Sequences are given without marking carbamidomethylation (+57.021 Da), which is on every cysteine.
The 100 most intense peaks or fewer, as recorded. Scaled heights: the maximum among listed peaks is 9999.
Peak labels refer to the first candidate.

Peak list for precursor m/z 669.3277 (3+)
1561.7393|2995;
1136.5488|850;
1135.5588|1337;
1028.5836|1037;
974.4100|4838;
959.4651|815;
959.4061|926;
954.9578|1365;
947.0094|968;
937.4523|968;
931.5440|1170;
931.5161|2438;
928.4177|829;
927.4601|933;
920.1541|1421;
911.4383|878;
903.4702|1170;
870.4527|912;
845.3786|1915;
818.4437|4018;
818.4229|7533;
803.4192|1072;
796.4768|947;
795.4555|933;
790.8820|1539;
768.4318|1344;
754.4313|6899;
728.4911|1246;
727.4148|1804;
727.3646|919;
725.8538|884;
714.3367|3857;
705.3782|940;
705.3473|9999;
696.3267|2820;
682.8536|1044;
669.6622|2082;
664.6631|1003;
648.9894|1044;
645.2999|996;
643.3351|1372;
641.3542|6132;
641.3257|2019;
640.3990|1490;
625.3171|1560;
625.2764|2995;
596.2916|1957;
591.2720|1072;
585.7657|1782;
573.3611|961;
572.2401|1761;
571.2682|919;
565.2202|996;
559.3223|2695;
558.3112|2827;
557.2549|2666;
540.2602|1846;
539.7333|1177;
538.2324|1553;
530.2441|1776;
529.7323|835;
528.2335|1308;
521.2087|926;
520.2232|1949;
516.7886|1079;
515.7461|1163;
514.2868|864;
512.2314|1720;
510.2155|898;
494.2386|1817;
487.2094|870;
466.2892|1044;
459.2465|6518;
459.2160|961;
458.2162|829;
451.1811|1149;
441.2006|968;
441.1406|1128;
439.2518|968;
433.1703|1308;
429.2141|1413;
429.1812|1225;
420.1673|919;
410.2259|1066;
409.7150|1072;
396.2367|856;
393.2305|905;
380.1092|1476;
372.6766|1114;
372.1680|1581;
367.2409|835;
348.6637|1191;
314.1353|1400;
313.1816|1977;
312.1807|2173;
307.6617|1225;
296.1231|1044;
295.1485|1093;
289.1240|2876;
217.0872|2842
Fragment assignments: y2 +HR at 312.18, y3 +F at 459.25, y4 +V at 558.31, y5 +M[Oxidation] at 705.35, y6 +I at 818.44, y6^2+ at 409.72, y7 +L at 931.52, y12^2+ at 725.85, y15^2+ +ELE at 911.44, y16^2+ +S at 954.96, b3 +PSE at 314.14, y2-NH3 at 295.15, y6-CH4SO at 754.43, y13-H2O at 1561.74, b3-H2O at 296.12, internal ETAM at 433.17
Leading candidate: PSELETAMESLIM[Oxidation]VFHR
Posterior probability: 0.99
Modified residues: oxidation on M13
Chemical formula: C87H140N22O28S2
Precursor mass error: -1.8 ppm
Intensity explained: 27%
Bonds covered: 10 of 16
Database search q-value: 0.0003

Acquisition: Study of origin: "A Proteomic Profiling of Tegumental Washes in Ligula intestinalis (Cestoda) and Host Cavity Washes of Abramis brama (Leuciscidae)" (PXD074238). The sample: extract: PBS wash with protease inhibitors. Proteins were subjected to digestion with trypsin. Mass spectrometer: timsTOF Pro.